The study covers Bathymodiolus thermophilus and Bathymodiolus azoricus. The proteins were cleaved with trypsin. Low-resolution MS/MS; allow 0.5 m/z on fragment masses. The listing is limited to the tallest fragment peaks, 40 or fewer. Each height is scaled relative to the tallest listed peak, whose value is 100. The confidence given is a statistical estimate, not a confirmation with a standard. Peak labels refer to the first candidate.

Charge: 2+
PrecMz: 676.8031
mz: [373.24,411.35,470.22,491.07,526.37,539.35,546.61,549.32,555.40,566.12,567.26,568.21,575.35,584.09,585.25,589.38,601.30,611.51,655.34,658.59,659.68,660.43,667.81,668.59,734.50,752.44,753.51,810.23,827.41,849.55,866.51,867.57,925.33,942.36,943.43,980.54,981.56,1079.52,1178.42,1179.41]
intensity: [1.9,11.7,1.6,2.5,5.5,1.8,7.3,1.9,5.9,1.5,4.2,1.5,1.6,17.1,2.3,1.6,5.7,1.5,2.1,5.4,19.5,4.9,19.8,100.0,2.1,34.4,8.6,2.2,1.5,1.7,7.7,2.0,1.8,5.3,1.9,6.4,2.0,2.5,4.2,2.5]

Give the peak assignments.
411.35 [y3 +HVR]; 526.37 [y4 +D]; 655.34 [y5 +E]; 752.44 [y6 +P]; 866.51 [y7 +N]; 980.54 [y8 +N]; 555.40 [y9²⁺ +E]; 584.09 [y10²⁺ +G]; 373.24 [b3 +WGE]; 601.30 [b5 +NN]; 827.41 [b7 +PE]; 942.36 [b8 +D]; 1079.52 [b9 +H]; 1178.42 [b10 +V]; 734.50 [y6-H2O]; 470.22 [b4-NH3]; 810.23 [b7-NH3]; 667.81 [p-H2O²⁺]; 753.51 [y6 13C]; 867.57 [y7 13C]; 943.43 [b8 13C]; 981.56 [y8 13C]; 1179.41 [b10 13C]

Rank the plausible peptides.
WGENNPEDHVR (99%)

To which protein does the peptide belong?
AprA (aprA, A8JZM3, Bathymodiolus thermophilus), residues 67 to 77; the same sequence is also encoded elsewhere (other genes: 1).

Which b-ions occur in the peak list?
b3, b5, b7, b8, b9 and b10.